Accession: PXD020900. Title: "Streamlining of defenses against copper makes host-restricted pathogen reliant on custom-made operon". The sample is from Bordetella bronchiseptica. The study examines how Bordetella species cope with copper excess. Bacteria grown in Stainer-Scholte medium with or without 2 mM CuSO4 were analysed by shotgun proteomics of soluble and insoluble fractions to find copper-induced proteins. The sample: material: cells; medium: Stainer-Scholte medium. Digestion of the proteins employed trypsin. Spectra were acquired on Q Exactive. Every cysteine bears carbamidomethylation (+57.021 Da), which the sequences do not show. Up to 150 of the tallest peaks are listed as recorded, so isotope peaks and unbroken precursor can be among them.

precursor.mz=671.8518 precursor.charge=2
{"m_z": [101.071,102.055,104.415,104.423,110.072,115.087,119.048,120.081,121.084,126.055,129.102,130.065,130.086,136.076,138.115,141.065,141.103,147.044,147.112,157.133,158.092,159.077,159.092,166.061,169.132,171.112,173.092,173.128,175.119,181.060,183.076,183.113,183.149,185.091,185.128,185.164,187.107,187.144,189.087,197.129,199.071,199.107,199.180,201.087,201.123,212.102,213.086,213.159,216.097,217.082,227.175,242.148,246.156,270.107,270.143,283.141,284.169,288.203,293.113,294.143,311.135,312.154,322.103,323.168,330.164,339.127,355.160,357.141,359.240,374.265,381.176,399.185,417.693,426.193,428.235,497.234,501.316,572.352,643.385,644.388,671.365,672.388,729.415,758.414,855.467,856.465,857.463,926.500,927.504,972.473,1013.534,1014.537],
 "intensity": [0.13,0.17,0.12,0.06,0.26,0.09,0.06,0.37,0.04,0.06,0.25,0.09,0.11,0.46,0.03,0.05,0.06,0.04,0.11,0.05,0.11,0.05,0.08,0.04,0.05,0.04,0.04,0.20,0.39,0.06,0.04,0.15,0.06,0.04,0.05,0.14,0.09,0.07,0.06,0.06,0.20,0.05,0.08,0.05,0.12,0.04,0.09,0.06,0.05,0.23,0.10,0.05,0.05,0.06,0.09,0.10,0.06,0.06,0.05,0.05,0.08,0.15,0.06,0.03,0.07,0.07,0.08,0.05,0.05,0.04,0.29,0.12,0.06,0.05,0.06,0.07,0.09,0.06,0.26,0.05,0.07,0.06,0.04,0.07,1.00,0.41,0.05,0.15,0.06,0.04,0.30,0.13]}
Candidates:
- ESLSAPDAAAAIAR - 0.99
Modifications: none
Elemental formula: C56H95N17O21
Theoretical neutral mass: 1341.6888 Da
Precursor error: +0.2 ppm
Intensity explained: 44%
Cleavages seen: 11 of 13
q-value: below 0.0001
Protein match: Glycerate kinase (L490_3921, A0ABR4RAT2)
Taxon: Bordetella bronchiseptica
Precursor neutral mass: 1341.689 Da
Residues the ladder does not order: E1-S2
Ion assignments: y1 175.119 | y2 246.156 | y3 359.240 | y5 501.316 | y6 572.352 | y7 643.385 | y8 758.414 | y9 855.467 | y9 2+ 428.235 | y10 926.500 | y11 1013.534 | b2 217.082 | b3 330.164 | y1-NH3 158.092 | b2-H2O 199.071 | b3-H2O 312.154 | b4-H2O 399.185 | a1 102.055 | a2 189.087 | internal-APDA 355.160 | internal-PDAAAA 497.234 | y7 iso1 644.388 | y9 iso1 856.465 | y9 iso2 857.463 | y10 iso1 927.504 | y11 iso1 1014.537